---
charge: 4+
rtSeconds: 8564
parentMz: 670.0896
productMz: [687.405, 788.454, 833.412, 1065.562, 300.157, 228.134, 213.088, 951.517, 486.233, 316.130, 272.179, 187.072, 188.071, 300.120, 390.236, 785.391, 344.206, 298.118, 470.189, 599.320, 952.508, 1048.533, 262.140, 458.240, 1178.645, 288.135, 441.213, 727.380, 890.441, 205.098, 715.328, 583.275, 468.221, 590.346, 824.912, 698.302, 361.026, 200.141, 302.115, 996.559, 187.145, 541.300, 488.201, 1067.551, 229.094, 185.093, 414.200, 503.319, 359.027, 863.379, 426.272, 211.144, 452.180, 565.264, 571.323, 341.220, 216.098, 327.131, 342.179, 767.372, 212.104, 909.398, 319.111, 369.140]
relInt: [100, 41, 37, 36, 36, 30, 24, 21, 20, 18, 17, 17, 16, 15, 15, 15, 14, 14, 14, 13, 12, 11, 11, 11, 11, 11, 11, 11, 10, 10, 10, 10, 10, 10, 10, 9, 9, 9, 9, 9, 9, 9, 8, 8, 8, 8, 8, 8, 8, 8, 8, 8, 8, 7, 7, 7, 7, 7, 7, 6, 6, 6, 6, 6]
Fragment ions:
262.140	y2
390.236	y3
503.319	y4
590.346	y5
687.405	y6
344.206	y6++
788.454	y7
951.517	y8
1065.562	y9
1178.645	y10
727.380	y13++
833.412	y15++
890.441	y16++
300.157	b3
486.233	b4
599.320	b5
785.391	b7
1048.533	y9-NH3
824.912	y15-NH3++
468.221	b4-H2O
767.372	b7-H2O
458.240	a4
571.323	a5
185.093	int. PS
187.072	int. GE
200.141	int. IN-CO
212.104	int. NP
213.088	int. PD
228.134	int. IN
288.135	int. EW-CO
298.118	int. EW-H2O
300.120	int. PDS
316.130	int. EW
327.131	int. NPD
414.200	int. GEIN
426.272	int. PSLK
488.201	int. PDSST
541.300	int. PSLKD
Best hit: GLEWIGEINPDSSTINYTPSLKDK
Match confidence: probable, 90%
Alternatives: GLEWIGEIDPNSSTINYTPSLKDK (unlikely, 5%)
More than one peptide fits the precursor and some of the fragments.
Calculated monoisotopic mass: 2676.3283 Da; Precursor neutral mass: 2676.329 Da

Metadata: The protease used was trypsin. For these measurements the instrument was Q Exactive HF and fragmentation was done by HCD.